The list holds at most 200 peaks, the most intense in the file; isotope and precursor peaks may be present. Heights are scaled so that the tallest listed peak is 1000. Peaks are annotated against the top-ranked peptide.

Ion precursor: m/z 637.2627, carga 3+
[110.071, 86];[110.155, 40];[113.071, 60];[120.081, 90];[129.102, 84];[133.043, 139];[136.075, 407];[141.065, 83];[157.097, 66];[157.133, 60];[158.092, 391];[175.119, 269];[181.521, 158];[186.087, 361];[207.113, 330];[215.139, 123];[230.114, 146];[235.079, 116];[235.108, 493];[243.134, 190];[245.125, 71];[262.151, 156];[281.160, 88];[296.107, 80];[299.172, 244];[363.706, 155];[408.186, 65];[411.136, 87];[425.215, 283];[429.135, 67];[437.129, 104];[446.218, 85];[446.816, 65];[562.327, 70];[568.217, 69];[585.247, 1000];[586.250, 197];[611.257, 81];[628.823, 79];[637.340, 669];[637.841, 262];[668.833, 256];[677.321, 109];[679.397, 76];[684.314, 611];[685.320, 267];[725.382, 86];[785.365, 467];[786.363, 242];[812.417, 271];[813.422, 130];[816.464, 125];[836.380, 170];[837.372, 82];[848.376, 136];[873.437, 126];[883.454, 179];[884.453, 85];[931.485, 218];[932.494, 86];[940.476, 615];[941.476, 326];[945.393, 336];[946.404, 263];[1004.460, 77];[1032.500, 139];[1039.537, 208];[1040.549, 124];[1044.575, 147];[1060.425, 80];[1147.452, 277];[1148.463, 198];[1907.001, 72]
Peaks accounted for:
ion	m/z
imm. C(cam)	133.043
imm. Y	136.075
a2	158.092
y1	175.119
b2	186.087
internal LE-CO	215.139
internal LE	243.134
y2-NH3	245.125
y2	262.151
b3-H2O	281.160
b3	299.172
y3-NH3	408.186
internal C[Carbamidomethyl]YS	411.136
y3	425.215
y4-NH3	568.217
y4	585.247
y4 M+1	586.250
y5	684.314
y5 M+1	685.320
y6	785.365
b8-CH4SO	786.363
y7	945.393
y7 M+1	946.404
y8	1060.425
y9	1147.452
y9 M+1	1148.463
Likeliest peptide: NALETSM[Oxidation]SDC[Carbamidomethyl]TVC[Carbamidomethyl]YSR (0.99)
Mods: oxidation on M7, carbamidomethylation on C10 and carbamidomethylation on C13; Molecular formula: C74H120N22O31S3; Mass error: +0.6 ppm; Matched intensity: 48%; Bonds covered: 11 of 15; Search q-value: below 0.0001; Taxon: Toxoplasma gondii; Measured neutral mass: 1908.766 Da; Residues whose order the peaks leave open: N1-A2, E4-M7
Probably mixed in: YAVGASYTGVASK [z=2] - b2 235.108, y7 725.382, y8 812.417, y9 883.454, y10 940.476, y11 1039.537

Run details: The sample is from Toxoplasma gondii ME49. Sample conditions: strain: ME49; extract: in-gel tryptic digest. The peptides result from digestion with trypsin. The data come from Orbitrap Eclipse.